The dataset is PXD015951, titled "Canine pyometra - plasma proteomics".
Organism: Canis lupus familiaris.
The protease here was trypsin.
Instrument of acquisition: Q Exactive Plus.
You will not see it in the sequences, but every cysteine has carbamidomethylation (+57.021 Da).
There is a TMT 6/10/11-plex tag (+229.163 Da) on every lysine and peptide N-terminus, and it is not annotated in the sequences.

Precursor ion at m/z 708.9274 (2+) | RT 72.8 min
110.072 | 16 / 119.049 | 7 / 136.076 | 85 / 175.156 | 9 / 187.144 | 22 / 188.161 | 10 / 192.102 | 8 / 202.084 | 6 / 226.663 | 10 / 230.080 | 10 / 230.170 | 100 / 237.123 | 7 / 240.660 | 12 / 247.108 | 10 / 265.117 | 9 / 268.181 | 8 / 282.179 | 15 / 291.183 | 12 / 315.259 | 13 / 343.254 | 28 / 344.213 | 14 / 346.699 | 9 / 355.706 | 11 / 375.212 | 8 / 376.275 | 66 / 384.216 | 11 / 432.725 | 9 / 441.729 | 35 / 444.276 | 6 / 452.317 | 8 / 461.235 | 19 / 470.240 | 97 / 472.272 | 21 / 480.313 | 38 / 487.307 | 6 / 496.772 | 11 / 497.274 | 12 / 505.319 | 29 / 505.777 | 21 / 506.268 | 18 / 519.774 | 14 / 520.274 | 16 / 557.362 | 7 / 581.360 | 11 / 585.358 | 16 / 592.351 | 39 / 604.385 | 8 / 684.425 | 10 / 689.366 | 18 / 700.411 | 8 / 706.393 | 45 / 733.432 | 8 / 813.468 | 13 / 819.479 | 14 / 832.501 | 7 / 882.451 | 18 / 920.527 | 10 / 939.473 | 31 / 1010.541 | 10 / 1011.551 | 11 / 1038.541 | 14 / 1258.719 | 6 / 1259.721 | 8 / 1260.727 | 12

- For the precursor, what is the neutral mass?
  First m/z − 1.00728, then × 2: 1415.840 Da.

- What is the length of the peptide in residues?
  8 residues.

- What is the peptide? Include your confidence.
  {"NQLVEVEK": "very strong, 99%"}

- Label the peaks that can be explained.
  230.170 = tag ion | 376.275 = y_1 | 505.319 = y_2 | 472.272 = b_2 | 585.358 = b_3 | 344.213 = b_1 | 813.468 = b_5 | 684.425 = b_4 | 604.385 = y_3 | 700.411 = precursor-NH3 2+ | 733.432 = y_4 | 832.501 = y_5 | 557.362 = a_3 | 444.276 = a_2 | 487.307 = y_2-H2O
Another precursor seems to contribute: LHTEGDGVYTLNSEK (3+), giving 480.313 = b_2 | 581.360 = b_3 | 592.351 = y_3 | 706.393 = y_4 | 819.479 = y_5 | 882.451 = b_6 | 920.527 = y_6 | 939.473 = b_7 | 1038.541 = b_8